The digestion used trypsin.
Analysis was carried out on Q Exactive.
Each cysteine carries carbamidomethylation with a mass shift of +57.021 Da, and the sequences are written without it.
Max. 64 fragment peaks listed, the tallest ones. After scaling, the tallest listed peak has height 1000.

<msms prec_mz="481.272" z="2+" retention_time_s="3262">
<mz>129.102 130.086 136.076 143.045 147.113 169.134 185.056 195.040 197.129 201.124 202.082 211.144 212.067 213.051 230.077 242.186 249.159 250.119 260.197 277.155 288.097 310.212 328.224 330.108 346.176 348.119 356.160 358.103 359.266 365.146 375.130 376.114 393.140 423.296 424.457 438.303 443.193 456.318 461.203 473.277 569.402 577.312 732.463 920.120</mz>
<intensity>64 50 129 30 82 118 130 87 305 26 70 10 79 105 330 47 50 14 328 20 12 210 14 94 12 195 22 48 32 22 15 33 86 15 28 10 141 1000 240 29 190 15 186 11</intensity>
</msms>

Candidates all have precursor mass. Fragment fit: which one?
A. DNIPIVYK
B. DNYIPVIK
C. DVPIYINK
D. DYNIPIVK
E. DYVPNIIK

The answer is B.

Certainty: 99%
Matched peaks: y_1-H2O+ = 129.10, y_1-NH3+ = 130.09, immonium Y = 136.08, y_1+ = 147.11, int PV-CO = 169.13, int PV = 197.13, a_2+ = 202.08, int IP = 211.14, b_2-H2O+ = 212.07, b_2-NH3+ = 213.05, b_2+ = 230.08, y_2-H2O+ = 242.19, int YI-CO = 249.16, y_2+ = 260.20, int YI = 277.16, int IPV = 310.21, y_3+ = 359.27, a_3+ = 365.15, b_3-H2O+ = 375.13, b_3-NH3+ = 376.11, b_3+ = 393.14, int IPVI = 423.30, y_4+ = 456.32, int YIPV = 473.28, y_5+ = 569.40, y_6+ = 732.46